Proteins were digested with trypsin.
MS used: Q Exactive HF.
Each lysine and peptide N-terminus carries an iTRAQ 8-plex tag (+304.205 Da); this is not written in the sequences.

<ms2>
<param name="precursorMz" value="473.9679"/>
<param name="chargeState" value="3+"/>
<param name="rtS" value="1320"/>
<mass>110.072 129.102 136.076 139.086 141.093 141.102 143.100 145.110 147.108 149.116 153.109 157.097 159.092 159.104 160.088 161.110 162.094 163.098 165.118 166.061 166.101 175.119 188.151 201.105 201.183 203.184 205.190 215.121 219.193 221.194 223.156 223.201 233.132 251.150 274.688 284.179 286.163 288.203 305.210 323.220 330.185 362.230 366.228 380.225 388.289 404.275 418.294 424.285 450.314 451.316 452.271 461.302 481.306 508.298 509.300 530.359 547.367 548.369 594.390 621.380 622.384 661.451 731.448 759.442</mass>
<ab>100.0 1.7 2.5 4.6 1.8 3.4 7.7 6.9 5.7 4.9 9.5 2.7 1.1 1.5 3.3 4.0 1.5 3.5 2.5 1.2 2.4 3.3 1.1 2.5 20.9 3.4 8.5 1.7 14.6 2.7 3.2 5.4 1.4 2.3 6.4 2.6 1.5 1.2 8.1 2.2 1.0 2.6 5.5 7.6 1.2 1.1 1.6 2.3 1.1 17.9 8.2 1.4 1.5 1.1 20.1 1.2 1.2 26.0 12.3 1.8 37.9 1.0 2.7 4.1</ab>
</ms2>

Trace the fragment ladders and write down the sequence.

A precursor at m/z 473.9679 with charge 3+ means a neutral mass of 1418.882 Da.

y ions, from the C-terminus, starting at water plus a proton (19.018):
y1 451.316: +432.298 = K(+304.21)
y2 548.369: +97.053 = P
y3 661.451: +113.082 = L/I
MH+ minus the last y ion: 758.44 = a gap, not read here

b ladder as read from the N-terminus, with a proton (1.007) as the base:
b2 509.300: +508.293 = maybe F + G, after taking off the terminal +304.21; order not shown
b3 622.384: +113.084 = L/I
b4 759.442: +137.058 = H
Taking water and the last b ion from MH+ leaves 642.44 = a gap, not read here

These steps get as far as (508.293 Da)LHLPK, leaving the gaps open. L is written for L/I.

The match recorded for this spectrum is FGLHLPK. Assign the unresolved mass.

[iTRAQ8plex]-FG weighs 508.295, for the gap of 508.293.
Its calculated mass is 1418.886 Da, and the precursor gives 1418.882.

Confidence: secure, 98%
Annotated peaks:
- imm(H), 110.072
- int. LH-CO, 223.156
- int. LH, 251.150
- y2(2+), 274.688
- tag ion, 305.210
- b4(2+), 380.225
- a1, 424.285
- y1, 451.316
- a2, 481.306
- b2, 509.300
- y2-H2O, 530.359
- y2, 548.369
- a3, 594.390
- b3, 622.384
- y3, 661.451
- a4, 731.448
- b4, 759.442